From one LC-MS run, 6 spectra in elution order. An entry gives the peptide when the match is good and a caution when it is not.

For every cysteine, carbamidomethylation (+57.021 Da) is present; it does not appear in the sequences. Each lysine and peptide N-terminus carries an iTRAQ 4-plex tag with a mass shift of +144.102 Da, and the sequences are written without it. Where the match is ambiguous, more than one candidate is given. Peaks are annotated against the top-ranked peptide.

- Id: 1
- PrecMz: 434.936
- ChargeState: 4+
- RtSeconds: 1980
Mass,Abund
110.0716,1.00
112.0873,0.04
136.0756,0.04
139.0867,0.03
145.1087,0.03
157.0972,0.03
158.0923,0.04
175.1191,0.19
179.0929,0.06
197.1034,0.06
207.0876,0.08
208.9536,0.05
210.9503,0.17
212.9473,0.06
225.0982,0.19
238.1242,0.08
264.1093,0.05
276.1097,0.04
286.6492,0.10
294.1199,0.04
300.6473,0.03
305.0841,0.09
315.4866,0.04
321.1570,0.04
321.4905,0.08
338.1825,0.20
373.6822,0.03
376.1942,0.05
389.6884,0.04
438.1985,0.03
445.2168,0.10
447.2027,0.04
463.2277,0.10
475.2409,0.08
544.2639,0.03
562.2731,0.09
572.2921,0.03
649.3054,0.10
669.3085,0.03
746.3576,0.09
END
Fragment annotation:
- 175.1191: y1 +R
- 338.1825: y2 +Y
- 475.2409: y3 +H
- 238.1242: y3++
- 562.2731: y4 +S
- 649.3054: y5 +S
- 746.3576: y6 +P
- 373.6822: y6++
- 376.1942: b3 +SSG
- 463.2277: b4 +S
- 300.6473: b5++ +H
- 158.0923: y1-NH3
- 321.1570: y2-NH3
- 544.2639: y4-H2O
- 445.2168: b4-H2O
- 669.3085: b6-H2O
- 447.2027: b8-H3PO4++
- 197.1034: internal SH-CO
- 207.0876: internal SH-H2O
- 225.0982: internal SH
- 110.0716: immonium H
- 112.0873: immonium R-NH3
- 136.0756: immonium Y
- 145.1087: cleaved tag
Shortlist:
  SSGSHSHS[Phospho]PSSHYR (0.60)
  SSGSHS[Phospho]HSPSSHYR (0.35)

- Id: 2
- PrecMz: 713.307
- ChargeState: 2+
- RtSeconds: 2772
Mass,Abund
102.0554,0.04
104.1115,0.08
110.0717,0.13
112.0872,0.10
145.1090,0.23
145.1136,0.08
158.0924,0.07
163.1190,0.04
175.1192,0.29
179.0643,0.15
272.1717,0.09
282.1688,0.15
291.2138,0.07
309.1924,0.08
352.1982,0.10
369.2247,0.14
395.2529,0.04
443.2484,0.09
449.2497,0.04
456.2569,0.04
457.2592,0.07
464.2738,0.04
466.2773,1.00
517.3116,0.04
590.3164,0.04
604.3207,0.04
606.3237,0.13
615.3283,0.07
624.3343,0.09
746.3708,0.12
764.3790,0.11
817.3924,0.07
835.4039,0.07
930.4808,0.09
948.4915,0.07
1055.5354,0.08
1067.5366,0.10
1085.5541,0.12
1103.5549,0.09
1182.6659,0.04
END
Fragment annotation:
- 175.1192: y1 +R
- 272.1717: y2 +P
- 369.2247: y3 +P
- 466.2773: y4 +P
- 282.1688: b1 +H
- 395.2529: b2 +L
- 158.0924: y1-NH3
- 352.1982: y3-NH3
- 449.2497: y4-NH3
- 464.2738: b3-H3PO4
- 110.0717: immonium H
- 112.0872: immonium R-NH3
- 145.1090: cleaved tag
Shortlist:
  HLS[Phospho]GSSS[Phospho]PPPR (0.50)
  HLSGS[Phospho]SS[Phospho]PPPR (0.15)
  HLS[Phospho]GS[Phospho]SSPPPR (0.10)
  HLSGSS[Phospho]S[Phospho]PPPR (0.10)

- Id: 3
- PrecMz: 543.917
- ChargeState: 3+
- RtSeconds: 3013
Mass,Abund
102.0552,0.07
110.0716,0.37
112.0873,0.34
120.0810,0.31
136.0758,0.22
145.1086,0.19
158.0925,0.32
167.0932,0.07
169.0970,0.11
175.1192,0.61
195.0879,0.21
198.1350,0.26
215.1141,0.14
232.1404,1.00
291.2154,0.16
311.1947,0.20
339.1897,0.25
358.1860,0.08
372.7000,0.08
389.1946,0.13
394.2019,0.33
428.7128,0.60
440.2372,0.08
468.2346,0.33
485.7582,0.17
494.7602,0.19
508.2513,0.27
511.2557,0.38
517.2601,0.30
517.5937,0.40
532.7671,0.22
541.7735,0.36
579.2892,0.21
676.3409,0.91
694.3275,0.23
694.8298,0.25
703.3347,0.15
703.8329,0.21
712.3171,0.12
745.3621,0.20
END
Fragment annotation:
- 175.1192: y1 +R
- 232.1404: y2 +G
- 508.2513: y4 +FE
- 579.2892: y5 +A
- 676.3409: y6 +P
- 339.1897: b2 +GH
- 468.2346: b3 +E
- 394.2019: b5++ +YR
- 158.0925: y1-NH3
- 215.1141: y2-NH3
- 745.3621: y7-H3PO4
- 532.7671: y9-H3PO4++
- 428.7128: b6-H3PO4++
- 311.1947: a2
- 440.2372: a3
- 511.2557: p-H3PO4+++
- 169.0970: internal PA
- 102.0552: immonium E
- 110.0716: immonium H
- 112.0873: immonium R-NH3
- 120.0810: immonium F
- 136.0758: immonium Y
- 145.1086: cleaved tag
Shortlist:
  GHEYRS[Phospho]PAFEGR (0.99)
Calculated mass: 1628.7219 Da
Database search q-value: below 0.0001

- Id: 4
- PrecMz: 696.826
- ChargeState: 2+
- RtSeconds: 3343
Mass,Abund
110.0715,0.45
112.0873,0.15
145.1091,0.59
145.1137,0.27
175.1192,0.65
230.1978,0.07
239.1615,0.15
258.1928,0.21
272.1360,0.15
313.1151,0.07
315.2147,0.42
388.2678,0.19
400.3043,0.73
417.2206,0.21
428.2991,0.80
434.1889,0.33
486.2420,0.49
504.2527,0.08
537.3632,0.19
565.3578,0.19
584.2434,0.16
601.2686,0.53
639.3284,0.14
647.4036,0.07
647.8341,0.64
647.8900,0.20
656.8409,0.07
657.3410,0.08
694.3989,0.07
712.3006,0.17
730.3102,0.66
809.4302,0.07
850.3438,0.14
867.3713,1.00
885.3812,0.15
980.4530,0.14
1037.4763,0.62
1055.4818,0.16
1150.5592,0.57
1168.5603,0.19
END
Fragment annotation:
- 175.1192: y1 +R
- 417.2206: y3 +QN
- 258.1928: b1 +L
- 315.2147: b2 +G
- 428.2991: b3 +I
- 565.3578: b4 +H
- 694.3989: b5 +E
- 809.4302: b6 +D
- 272.1360: y2-NH3
- 486.2420: y4-H3PO4
- 601.2686: y5-H3PO4
- 730.3102: y6-H3PO4
- 867.3713: y7-H3PO4
- 434.1889: y7-H3PO4++
- 980.4530: y8-H3PO4
- 1037.4763: y9-H3PO4
- 230.1978: a1
- 400.3043: a3
- 537.3632: a4
- 647.8341: p-H3PO4++
- 110.0715: immonium H
- 112.0873: immonium R-NH3
- 145.1091: cleaved tag
Shortlist:
  LGIHEDS[Phospho]QNR (0.99)
Calculated mass: 1391.6316 Da
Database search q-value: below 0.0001

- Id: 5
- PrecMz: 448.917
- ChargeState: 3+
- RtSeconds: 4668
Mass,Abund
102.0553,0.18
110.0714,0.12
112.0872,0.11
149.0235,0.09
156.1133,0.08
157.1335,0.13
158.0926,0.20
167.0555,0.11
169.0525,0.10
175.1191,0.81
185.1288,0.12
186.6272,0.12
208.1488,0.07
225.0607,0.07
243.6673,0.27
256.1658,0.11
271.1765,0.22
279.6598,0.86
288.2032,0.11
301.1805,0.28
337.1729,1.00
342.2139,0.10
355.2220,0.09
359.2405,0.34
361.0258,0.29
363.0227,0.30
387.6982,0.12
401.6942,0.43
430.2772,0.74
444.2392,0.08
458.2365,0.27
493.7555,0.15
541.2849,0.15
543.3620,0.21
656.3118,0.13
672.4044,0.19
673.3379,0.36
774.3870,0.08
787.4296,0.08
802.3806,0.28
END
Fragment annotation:
- 175.1191: y1 +R
- 288.2032: y2 +L
- 359.2405: y3 +A
- 430.2772: y4 +A
- 543.3620: y5 +L
- 672.4044: y6 +E
- 787.4296: y7 +D
- 186.6272: b2++ +AR
- 279.6598: b4++ +AD
- 673.3379: b5 +D
- 337.1729: b5++
- 802.3806: b6 +E
- 401.6942: b6++
- 458.2365: b7++ +L
- 493.7555: b8++ +A
- 158.0926: y1-NH3
- 271.1765: y2-NH3
- 342.2139: y3-NH3
- 355.2220: b2-NH3
- 541.2849: b4-NH3
- 656.3118: b5-NH3
- 774.3870: a6
- 157.1335: internal LA-CO
- 185.1288: internal LA
- 256.1658: internal LAA
- 102.0553: immonium E
- 112.0872: immonium R-NH3
Shortlist:
  ARADDELAALR (0.99)
Calculated mass: 1343.7279 Da
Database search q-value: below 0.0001

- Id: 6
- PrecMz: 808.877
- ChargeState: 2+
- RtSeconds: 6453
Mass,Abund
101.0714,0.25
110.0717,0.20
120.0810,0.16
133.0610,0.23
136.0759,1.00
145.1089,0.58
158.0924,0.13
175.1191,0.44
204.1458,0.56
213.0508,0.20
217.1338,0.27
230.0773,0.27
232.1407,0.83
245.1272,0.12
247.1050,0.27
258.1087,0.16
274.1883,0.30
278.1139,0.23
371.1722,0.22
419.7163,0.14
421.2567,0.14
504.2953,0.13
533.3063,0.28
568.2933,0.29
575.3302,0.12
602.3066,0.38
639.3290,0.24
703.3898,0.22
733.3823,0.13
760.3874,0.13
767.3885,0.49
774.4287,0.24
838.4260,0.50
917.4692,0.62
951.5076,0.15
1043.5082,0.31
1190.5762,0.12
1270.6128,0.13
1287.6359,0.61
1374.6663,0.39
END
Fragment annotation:
- 175.1191: y1 +R
- 533.3063: y5
- 733.3823: y7 +AE
- 917.4692: y9 +PS
- 232.1407: b1 +S
- 158.0924: y1-NH3
- 245.1272: y2-NH3
- 1043.5082: y11-H3PO4
- 1190.5762: y12-H3PO4
- 1287.6359: y13-H3PO4
- 602.3066: b5-H3PO4
- 204.1458: a1
- 120.0810: immonium F
- 145.1089: cleaved tag
Shortlist:
  SPFGS[Phospho]PSAEALSSR (0.99)
Calculated mass: 1615.7365 Da
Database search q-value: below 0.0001

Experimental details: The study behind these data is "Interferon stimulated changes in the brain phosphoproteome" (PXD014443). Sample: Mus musculus. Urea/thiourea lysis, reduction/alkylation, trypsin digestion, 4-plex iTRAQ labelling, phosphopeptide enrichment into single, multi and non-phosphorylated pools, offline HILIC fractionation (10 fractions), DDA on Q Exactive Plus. Experimental condition: material: primary astrocytes; extract: singly phosphorylated peptides; fraction: 2. The digestion used trypsin.